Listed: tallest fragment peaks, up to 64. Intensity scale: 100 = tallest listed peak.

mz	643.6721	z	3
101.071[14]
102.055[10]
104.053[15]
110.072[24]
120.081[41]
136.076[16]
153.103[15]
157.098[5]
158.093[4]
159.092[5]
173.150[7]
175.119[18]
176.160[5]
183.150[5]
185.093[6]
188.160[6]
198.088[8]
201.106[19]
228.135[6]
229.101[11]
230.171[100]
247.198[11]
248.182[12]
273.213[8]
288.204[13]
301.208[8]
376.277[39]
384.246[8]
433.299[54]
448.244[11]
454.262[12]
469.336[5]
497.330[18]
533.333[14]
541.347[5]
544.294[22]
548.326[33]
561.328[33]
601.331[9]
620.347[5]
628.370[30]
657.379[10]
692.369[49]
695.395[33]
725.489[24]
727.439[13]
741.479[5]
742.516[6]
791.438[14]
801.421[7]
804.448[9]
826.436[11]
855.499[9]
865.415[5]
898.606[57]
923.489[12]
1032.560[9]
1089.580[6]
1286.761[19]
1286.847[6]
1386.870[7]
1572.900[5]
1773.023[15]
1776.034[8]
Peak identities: 376.277: y1, 433.299: y2, 548.326: y3, 695.395: y4, 826.436: y5, 923.489: y6, 448.244: b2, 561.328: b3, 692.369: b4, 791.438: b5, 384.246: b2-CH4SO, 497.330: b3-CH4SO, 628.370: b4-CH4SO, 727.439: b5-CH4SO, 855.499: b6-CH4SO, 533.333: a3, 101.071: imm Q, 104.053: imm M, 120.081: imm F, 230.171: intact tag
Proposed peptides: {"[TMT6plex]-M[Oxidation]AIMVQSPMFDGK[TMT6plex]": "99%"}
Modifications: a TMT 6/10/11-plex tag on the N-terminus, oxidation on M1 and a TMT 6/10/11-plex tag on K13
Formula: C79[13C]8H143N17[15N]2O23S3
Calculated mass: 1927.9975 Da
Error: -1.6 ppm
Cleavages seen: 10 of 12
Protein: Poly [ADP-ribose] polymerase 1 (PARP1, P09874)
Protein positions: 35-47
Species: Homo sapiens
Precursor neutral mass: 1927.994 Da
Order taken from the database: M1-A2, Q6-S7

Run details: In terms of species, the sample is from Homo sapiens. Sample conditions: strain: iPSC line with NKX2-1 GFP and SFTPC tdTomato reporters; material: iPSC-derived alveolar epithelial type 2 cells; genotype: doxycycline-inducible KRAS G12D in AAVS1; extract: whole proteome; tmt mix: doxycycline vs vehicle. Proteolysis was carried out with trypsin. Acquisition instrument: Q Exactive HF-X. Charge deconvolution was applied to those fragments whose charge was readable.